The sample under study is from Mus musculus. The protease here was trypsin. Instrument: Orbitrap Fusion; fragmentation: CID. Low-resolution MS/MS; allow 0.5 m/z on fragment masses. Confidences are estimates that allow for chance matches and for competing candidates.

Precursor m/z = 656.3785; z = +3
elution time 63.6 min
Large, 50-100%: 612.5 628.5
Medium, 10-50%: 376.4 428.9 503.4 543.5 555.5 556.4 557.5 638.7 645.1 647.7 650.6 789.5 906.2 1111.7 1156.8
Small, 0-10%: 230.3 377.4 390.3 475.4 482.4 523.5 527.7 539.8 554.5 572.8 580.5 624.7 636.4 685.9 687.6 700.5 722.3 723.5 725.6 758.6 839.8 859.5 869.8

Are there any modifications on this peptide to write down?
Yes. Modification list: a TMT 6/10/11-plex tag on the N-terminus, carbamidomethylation on C1 and a TMT 6/10/11-plex tag on K12.

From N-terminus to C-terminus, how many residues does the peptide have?
13 residues.

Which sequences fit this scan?
(+229.16)-C(+57.02)LALATHDNPLK(+229.16)R
How sure: confident, 98%

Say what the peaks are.
- y5^2, 428.9
- y12^2, 789.5
- b1 +(+229.16)-C(+57.02), 390.3
- b2 +L, 503.4
- b4 +AL, 687.6
- b5 +A, 758.6
- b6 +T, 859.5
- b8 +HD, 1111.7
- y3-NH3, 628.5
- y4-NH3, 725.6
- a2, 475.4
- precursor-H2O^3, 650.6

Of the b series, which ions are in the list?
b1, b2, b4, b5, b6 and b8.